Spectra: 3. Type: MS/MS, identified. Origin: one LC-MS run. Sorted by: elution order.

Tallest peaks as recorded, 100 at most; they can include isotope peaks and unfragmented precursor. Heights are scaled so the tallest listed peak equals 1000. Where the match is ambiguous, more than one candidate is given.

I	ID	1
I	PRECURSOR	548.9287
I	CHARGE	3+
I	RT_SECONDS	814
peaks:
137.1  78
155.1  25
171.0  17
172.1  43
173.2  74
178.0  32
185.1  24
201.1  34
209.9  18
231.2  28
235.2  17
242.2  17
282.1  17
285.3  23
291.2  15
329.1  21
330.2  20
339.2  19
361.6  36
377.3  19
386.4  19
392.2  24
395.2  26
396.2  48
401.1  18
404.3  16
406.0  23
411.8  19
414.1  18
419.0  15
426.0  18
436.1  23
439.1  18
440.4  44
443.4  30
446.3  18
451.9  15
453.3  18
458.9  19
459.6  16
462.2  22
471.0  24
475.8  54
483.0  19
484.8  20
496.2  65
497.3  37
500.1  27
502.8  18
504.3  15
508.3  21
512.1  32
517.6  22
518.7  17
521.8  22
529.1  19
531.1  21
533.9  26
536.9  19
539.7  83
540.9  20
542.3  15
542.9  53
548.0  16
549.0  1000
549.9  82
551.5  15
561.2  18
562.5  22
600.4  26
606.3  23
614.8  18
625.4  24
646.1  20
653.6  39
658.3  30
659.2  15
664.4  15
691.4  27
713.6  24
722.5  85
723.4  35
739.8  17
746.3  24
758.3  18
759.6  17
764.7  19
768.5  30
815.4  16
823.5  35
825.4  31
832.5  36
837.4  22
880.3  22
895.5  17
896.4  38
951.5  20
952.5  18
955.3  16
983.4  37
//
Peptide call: R[Label:13C(6)15N(4)]PMEEDGEEK[Label:13C(6)15N(2)]SPSK[Label:13C(6)15N(2)]
ID confidence: 0.90
Formula: C47[13C]18H107N11[15N]8O27S; Precursor mass error: -1.7 ppm; From protein: Interleukin enhancer-binding factor 3 (ILF3, Q12906)
Identified fragments: y1+ = 155.1, y2+ = 242.2, y3+ = 339.2, y5+ = 562.5, b3+ = 395.2, b5+ = 653.6, b6+ = 768.5, b7+ = 825.4, b9++ = 542.3, b13++ = 746.3, b3-H2O+ = 377.3

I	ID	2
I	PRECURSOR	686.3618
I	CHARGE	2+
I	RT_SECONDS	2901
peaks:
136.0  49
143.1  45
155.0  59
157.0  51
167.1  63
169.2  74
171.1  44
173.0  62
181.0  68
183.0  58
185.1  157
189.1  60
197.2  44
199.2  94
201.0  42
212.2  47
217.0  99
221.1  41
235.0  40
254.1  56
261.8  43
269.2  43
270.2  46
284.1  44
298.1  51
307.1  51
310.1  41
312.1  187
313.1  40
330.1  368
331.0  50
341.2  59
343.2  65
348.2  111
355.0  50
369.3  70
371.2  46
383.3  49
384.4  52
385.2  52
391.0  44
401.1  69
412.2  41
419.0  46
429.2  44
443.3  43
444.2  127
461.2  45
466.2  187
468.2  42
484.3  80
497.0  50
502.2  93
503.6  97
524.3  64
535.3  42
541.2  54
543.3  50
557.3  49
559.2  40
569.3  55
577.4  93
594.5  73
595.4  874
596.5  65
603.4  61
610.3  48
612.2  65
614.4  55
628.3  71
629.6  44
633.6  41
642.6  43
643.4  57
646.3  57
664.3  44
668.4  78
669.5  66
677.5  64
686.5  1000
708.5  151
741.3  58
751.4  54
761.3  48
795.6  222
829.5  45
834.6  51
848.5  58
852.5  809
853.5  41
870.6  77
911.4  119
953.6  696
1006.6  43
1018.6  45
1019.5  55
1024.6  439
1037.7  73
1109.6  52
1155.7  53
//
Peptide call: ESMATGSIPITVR[Label:13C(6)15N(4)]
ID confidence: 0.99
Formula: C51[13C]6H100N12[15N]4O20S; Precursor mass error: -0.9 ppm; From protein: DNA replication licensing factor MCM2 (MCM2, P49736)
Identified fragments: y1+ = 185.1, y5+ = 595.4, y6+ = 708.5, y7+ = 795.6, y8+ = 852.5, y9+ = 953.6, y10+ = 1024.6, y11+ = 1155.7, b2+ = 217.0, b3+ = 348.2, b7+ = 664.3, y1-H2O+ = 167.1, y8-H2O+ = 834.6, y10-H2O+ = 1006.6, b2-H2O+ = 199.2, b3-H2O+ = 330.1, b4-H2O+ = 401.1, b5-H2O+ = 502.2, b6-H2O+ = 559.2, b7-H2O+ = 646.3, a2+ = 189.1, y5-H2O+ or b6+ = 577.4, y5+ M+1 = 596.5, y8+ M+1 = 853.5

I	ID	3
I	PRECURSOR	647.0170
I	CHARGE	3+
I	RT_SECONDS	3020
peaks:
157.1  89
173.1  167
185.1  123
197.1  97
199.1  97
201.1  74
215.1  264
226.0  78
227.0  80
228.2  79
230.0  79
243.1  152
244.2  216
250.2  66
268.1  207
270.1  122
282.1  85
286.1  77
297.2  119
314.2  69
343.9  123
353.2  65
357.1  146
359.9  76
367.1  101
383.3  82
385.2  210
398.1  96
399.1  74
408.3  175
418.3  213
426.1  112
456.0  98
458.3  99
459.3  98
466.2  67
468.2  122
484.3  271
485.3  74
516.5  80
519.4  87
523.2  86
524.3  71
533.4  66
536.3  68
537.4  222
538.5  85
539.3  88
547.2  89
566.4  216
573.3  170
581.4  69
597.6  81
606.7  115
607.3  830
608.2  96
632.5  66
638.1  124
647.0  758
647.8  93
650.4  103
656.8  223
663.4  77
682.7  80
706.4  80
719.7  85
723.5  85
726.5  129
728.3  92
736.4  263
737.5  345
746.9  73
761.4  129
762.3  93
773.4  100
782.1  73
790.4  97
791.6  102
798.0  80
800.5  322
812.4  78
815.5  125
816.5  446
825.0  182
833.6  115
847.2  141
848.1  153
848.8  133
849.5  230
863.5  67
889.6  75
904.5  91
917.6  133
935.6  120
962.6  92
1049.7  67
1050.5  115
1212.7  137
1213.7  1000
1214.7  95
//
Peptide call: IEPSTVVPAQTPWDK[Label:13C(6)15N(2)]PR[Label:13C(6)15N(4)]
ID confidence: 0.99
Formula: C75[13C]12H137N17[15N]6O26; Precursor mass error: -2.0 ppm; From protein: Presequence protease, mitochondrial (PITRM1, Q5JRX3)
Identified fragments: y1+ = 185.1, y2+ = 282.1, y3+ = 418.3, y4+ = 533.4, y6+ = 816.5, y7+ = 917.6, y8++ = 523.2, y10+ = 1213.7, y10++ = 607.3, y11++ = 656.8, y12++ = 706.4, y14++ = 800.5, b2+ = 243.1, b7+ = 726.5, b14++ = 761.4, a2+ = 215.1, y10+ M+1 = 1214.7

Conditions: The biological source of the sample is Homo sapiens. Sample details: strain: HEK293 Flp-In T-REx; material: whole cell lysate; medium: SILAC DMEM high glucose with 10% dialyzed FBS; time: 72 h after siRNA transfection; silac mix: TRABD siRNA versus non-targeting siRNA. The proteins had been digested by trypsin. Instrument = Orbitrap Ascend; fragmentation = HCD. Low-resolution MS/MS; allow 0.5 m/z on fragment masses.